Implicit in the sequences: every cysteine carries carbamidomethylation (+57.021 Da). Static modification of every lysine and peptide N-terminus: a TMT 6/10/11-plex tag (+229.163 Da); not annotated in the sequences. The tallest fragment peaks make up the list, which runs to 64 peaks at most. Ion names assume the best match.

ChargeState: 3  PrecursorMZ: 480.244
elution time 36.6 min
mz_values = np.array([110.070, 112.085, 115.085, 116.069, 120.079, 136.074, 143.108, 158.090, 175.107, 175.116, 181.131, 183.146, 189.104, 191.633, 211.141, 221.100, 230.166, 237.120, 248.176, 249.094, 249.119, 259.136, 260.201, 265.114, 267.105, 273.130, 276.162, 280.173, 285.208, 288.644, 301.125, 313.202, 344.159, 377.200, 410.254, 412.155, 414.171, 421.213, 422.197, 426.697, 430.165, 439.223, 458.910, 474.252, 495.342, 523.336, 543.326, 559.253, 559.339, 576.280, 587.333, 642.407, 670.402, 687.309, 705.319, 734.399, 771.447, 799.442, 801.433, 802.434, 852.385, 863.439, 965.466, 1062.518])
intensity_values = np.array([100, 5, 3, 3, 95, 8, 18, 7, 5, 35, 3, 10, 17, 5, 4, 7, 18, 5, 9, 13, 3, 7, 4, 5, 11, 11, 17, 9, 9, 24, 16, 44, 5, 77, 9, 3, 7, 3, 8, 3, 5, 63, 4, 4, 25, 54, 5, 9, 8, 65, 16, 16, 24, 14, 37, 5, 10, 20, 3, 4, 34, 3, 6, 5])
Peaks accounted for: 175.116 -> y1, 276.162 -> y2, 439.223 -> y3, 576.280 -> y4, 288.644 -> y4 2+, 705.319 -> y5, 852.385 -> y6, 426.697 -> y6 2+, 965.466 -> y7, 1062.518 -> y8, 377.200 -> b1, 474.252 -> b2, 587.333 -> b3, 734.399 -> b4, 863.439 -> b5, 158.090 -> y1-NH3, 259.136 -> y2-NH3, 421.213 -> y3-H2O, 422.197 -> y3-NH3, 559.253 -> y4-NH3, 687.309 -> y5-H2O, 344.159 -> y5-H2O 2+, 410.254 -> b2-CH4SO, 523.336 -> b3-CH4SO, 670.402 -> b4-CH4SO, 799.442 -> b5-CH4SO, 559.339 -> a3, 458.910 -> prec-CH4SO 3+, 183.146 -> internal-PL-CO, 211.141 -> internal-PL, 237.120 -> internal-YT-CO, 249.094 -> internal-EH-H2O, 265.114 -> internal-YT, 267.105 -> internal-EH, 273.130 -> internal-HY-CO, 301.125 -> internal-HY, 412.155 -> internal-EHY-H2O, 414.171 -> internal-FEH, 430.165 -> internal-EHY, 110.070 -> H immonium, 112.085 -> R-NH3 immonium, 120.079 -> F immonium, 136.074 -> Y immonium, 230.166 -> tag ion
Possible identities:
* M[Oxidation]PLFEHYTR (confidence 0.99)
Mods: oxidation on M1
Calculated monoisotopic mass: 1437.7278 Da
Matched intensity: 81%
Bonds covered: 8 of 8
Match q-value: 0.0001
Protein match: Cytosol aminopeptidase (Lap3, Q9CPY7)
Precursor neutral mass: 1437.710 Da

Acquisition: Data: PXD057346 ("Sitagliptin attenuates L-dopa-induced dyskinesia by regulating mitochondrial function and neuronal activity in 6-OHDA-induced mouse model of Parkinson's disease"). Biological source: Mus musculus. Conditions of this sample: run type: fraction series; material: striatum; mixed conditions: vehicle + L-dopa and sitagliptin + L-dopa; fraction: fraction 01. Peptides were produced with trypsin as the protease. How were the spectra acquired? On Orbitrap Exploris 240, using HCD.